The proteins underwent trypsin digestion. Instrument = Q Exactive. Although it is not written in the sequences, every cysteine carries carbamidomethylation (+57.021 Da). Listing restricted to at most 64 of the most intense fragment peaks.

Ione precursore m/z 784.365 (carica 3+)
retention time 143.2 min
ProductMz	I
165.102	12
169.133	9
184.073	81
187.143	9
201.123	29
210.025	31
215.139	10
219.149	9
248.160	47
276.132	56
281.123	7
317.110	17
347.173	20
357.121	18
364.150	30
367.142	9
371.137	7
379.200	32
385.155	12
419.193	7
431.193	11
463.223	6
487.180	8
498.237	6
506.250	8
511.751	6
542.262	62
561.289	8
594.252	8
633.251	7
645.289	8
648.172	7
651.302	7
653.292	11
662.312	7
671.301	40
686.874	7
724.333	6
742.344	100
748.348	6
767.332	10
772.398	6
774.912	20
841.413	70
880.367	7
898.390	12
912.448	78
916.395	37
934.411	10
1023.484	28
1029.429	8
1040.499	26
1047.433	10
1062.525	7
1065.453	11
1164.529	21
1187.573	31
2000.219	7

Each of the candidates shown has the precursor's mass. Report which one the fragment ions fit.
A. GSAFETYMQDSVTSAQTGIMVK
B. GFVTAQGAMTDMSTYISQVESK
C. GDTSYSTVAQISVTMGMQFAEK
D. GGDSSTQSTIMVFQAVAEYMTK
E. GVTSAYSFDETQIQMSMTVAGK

Chosen: D (GGDSSTQSTIMVFQAVAEYMTK). b and y ion matches: 0 for A, 0 for B, 0 for C, 14 for D and 0 for E.

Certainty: very high, 99%
Peak assignments: y2+ = 248.160, y3+ = 379.200, y4+ = 542.262, y5+ = 671.301, y6+ = 742.344, y7+ = 841.413, y8+ = 912.448, y9+ = 1040.499, y10+ = 1187.573, b4+ = 317.110, b7+ = 633.251, b10+ = 934.411, b11+ = 1065.453, b12+ = 1164.529, y5-H2O+ = 653.292, y6-H2O+ = 724.333, y9-NH3+ = 1023.484, y9-H2O++ = 511.751, b6-H2O+ = 487.180, b10-H2O+ = 916.395, b11-H2O+ = 1047.433, TI-CO internal = 187.143, TI internal = 215.139, FQ internal = 276.132, FQA internal = 347.173, AEY internal = 364.150